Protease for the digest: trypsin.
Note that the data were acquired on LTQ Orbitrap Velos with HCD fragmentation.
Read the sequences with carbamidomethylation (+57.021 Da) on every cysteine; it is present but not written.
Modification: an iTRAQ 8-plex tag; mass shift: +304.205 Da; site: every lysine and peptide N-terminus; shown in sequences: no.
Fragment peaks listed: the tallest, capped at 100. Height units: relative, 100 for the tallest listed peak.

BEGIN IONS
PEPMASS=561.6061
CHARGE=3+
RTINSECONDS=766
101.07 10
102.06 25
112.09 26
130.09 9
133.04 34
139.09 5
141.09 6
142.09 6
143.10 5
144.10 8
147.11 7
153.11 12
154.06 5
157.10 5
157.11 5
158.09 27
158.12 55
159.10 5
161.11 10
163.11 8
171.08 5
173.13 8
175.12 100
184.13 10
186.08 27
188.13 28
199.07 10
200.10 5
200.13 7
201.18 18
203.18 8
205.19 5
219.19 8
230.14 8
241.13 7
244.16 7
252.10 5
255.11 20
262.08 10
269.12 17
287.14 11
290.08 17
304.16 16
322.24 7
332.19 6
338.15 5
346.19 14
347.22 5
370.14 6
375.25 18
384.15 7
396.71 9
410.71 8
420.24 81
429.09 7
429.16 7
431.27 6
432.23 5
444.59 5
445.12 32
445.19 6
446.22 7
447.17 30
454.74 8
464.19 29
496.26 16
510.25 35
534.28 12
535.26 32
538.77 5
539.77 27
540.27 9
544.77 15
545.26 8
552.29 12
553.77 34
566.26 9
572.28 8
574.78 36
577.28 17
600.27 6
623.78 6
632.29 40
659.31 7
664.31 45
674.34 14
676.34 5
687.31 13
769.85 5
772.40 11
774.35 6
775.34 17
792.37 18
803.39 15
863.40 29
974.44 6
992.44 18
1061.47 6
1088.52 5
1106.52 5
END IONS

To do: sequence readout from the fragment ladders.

Precursor record: m/z 561.6061 | charge 3+ | neutral mass 1681.796 Da.

y ladder, read from the C-terminal end, beginning with water plus a proton (19.018):
y1 175.12: +156.10 = R
y2 304.16: +129.04 = E
y3 464.19: +160.03 = C(+57.02)
y4 577.28: +113.09 = L/I
y5 664.31: +87.03 = S
y6 792.37: +128.06 = Q
y7 863.40: +71.03 = A
y8 992.44: +129.04 = E
Gap between the last y ion and the whole peptide (MH+): 690.36 = a stretch that the mass alone does not identify

b series, read from the N-terminus, starting from a proton (1.007):
b1 420.24: +419.23 = D with the terminal +304.21
b2 535.26: +115.02 = D

From b 535.26, y 992.44 and the neutral mass: 156.11 = R

This spectrum was matched to DDREAQSICER, which has a computed mass of 1681.800 Da. Caveat: nothing in these steps tells L from I.

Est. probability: 99%
Fragment matches: 101.07 -> immonium Q; 102.06 -> immonium E; 112.09 -> immonium R-NH3; 133.04 -> immonium C(cam); 157.11 -> y1-H2O; 158.09 -> y1-NH3; 175.12 -> y1; 200.10 -> internal AQ; 262.08 -> internal CE-CO; 287.14 -> y2-NH3; 290.08 -> internal CE; 304.16 -> y2; 346.19 -> b3++; 410.71 -> b4++; 420.24 -> b1; 446.22 -> b5++; 447.17 -> y3-NH3; 464.19 -> y3; 510.25 -> b6++; 535.26 -> b2; 544.77 -> b7-H2O++; 545.26 -> b7-NH3++; 553.77 -> b7++; 566.26 -> y9-NH3++; 574.78 -> y9++; 577.28 -> y4; 623.78 -> y10-NH3++; 632.29 -> y10++; 664.31 -> y5; 674.34 -> b3-NH3; 774.35 -> y6-H2O; 775.34 -> y6-NH3; 792.37 -> y6; 803.39 -> b4-NH3; 863.40 -> y7; 974.44 -> y8-H2O; 992.44 -> y8; 1088.52 -> b7-H2O